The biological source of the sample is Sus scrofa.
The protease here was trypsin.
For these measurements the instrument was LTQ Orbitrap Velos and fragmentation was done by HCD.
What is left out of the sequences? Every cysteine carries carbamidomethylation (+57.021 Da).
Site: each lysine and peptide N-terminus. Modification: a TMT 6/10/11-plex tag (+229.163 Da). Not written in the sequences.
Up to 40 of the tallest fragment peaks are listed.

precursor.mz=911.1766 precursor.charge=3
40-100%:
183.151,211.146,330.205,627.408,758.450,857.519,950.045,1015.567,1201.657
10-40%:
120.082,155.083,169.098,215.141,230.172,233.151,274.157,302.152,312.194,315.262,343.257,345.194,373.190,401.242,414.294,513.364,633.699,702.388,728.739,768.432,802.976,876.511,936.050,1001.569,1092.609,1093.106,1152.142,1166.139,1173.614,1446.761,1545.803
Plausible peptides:
  LAVNMVPFPRLHFFMPGFAPLT - 99%
PTMs: only the fixed ones | Formula: C130[13C]4H200N29[15N]O27S2 | Mass error: +12.2 ppm | Observed mass: 2730.508 Da | Residues whose order the peaks leave open: P7-H12, P16-G17, L21-T22
Annotation: 233.151 y2+, 330.205 y3+, 401.242 y4+, 702.388 y7+, 343.257 b1+, 414.294 b2+, 513.364 b3+, 627.408 b4+, 758.450 b5+, 857.519 b6+, 802.976 b12++, 876.511 b13++, 950.045 b14++, 1015.567 b15++, 1092.609 b17++, 1166.139 b18++, 1201.657 b19++, 215.141 y2-H2O+, 312.194 y3-H2O+, 315.262 a1+, 155.083 internal-PG, 169.098 internal-AP, 183.151 internal-PL-CO, 211.146 internal-PL, 302.152 internal-PGF, 373.190 internal-PGFA, 120.082 imm(F), 230.172 whole tag, 1093.106 b17++ M+1